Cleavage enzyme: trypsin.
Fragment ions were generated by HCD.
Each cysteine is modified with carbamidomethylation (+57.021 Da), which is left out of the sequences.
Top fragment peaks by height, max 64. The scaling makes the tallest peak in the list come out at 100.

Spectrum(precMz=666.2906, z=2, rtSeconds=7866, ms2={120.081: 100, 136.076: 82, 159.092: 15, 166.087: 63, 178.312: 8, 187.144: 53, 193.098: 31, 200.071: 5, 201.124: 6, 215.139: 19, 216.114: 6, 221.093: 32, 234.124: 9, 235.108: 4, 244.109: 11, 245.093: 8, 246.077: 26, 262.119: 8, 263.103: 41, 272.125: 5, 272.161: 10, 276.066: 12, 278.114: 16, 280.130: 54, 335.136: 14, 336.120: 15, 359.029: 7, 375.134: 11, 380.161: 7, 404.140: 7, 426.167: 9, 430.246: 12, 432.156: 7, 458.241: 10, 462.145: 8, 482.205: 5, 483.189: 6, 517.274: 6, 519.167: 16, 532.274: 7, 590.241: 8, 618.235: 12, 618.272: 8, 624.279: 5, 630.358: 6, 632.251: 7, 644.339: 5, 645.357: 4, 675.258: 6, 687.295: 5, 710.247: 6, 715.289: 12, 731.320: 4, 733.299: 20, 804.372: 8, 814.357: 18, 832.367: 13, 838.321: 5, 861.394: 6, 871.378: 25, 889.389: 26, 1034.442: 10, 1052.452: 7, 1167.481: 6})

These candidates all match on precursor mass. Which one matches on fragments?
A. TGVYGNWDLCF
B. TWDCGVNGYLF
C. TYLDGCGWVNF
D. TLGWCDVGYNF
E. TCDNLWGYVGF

The peptide is TLGWCDVGYNF (D). Tally of matched b and y ions: 1 for A, 1 for B, 3 for C, 10 for D and 1 for E.

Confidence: 99%
Assigned peaks: 166.09 [y_1]; 280.13 [y_2]; 215.14 [b_2]; 272.16 [b_3]; 458.24 [b_4]; 618.27 [b_5]; 733.30 [b_6]; 832.37 [b_7]; 889.39 [b_8]; 1052.45 [b_9]; 262.12 [y_2-H2O]; 263.10 [y_2-NH3]; 426.17 [y_3-NH3]; 482.21 [y_4-H2O]; 483.19 [y_4-NH3]; 715.29 [b_6-H2O]; 814.36 [b_7-H2O]; 871.38 [b_8-H2O]; 1034.44 [b_9-H2O]; 187.14 [a_2]; 430.25 [a_4]; 804.37 [a_7]; 861.39 [a_8]; 193.10 [int GY-CO]; 216.11 [int GW-CO]; 221.09 [int GY]; 244.11 [int GW]; 272.13 [int DVG]; 276.07 [int CD]; 278.11 [int YN]; 335.14 [int GYN]; 375.13 [int CDV]; 404.14 [int GWC]; 432.16 [int CDVG]; 462.15 [int WCD]; 519.17 [int GWCD]; 120.08 [imm F]; 136.08 [imm Y]; 159.09 [imm W]